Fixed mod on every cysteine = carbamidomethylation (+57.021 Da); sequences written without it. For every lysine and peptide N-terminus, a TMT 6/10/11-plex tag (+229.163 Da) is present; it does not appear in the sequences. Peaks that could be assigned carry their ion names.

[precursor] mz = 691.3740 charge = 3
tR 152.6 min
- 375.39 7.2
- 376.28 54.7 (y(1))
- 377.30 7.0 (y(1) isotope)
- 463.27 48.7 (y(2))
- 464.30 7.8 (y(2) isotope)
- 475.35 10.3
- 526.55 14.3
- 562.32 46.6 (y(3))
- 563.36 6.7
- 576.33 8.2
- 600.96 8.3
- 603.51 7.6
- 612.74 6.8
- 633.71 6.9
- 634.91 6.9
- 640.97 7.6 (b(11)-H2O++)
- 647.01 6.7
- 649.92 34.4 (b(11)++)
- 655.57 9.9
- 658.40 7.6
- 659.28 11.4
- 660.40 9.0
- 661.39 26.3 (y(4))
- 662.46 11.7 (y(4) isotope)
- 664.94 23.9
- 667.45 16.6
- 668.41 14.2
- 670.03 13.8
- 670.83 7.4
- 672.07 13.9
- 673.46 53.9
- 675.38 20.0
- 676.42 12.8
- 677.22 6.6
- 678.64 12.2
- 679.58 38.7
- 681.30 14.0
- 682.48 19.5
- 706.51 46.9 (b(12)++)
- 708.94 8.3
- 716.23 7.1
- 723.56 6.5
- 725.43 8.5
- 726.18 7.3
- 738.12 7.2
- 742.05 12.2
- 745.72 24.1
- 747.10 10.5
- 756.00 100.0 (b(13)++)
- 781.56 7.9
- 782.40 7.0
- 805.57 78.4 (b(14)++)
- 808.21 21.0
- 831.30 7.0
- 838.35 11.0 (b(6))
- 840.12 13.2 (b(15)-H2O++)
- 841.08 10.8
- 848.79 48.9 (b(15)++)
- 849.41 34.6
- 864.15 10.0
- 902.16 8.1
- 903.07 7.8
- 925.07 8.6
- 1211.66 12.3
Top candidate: ADFSGMSSTQGLVVSK [confident]
Modifications: only the fixed ones
Elemental formula: C84[13C]8H152N20[15N]2O29S
Matched intensity: 47%
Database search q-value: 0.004
Measured neutral mass: 2071.100 Da
Order not fixed by the main ion series: A1-M6, S7-G11

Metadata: In terms of species, the sample is from Mus musculus. The peptides result from digestion with trypsin. MS instrument: Orbitrap Fusion Lumos | fragmentation: CID. MS2 resolution: low (0.5 m/z tolerance).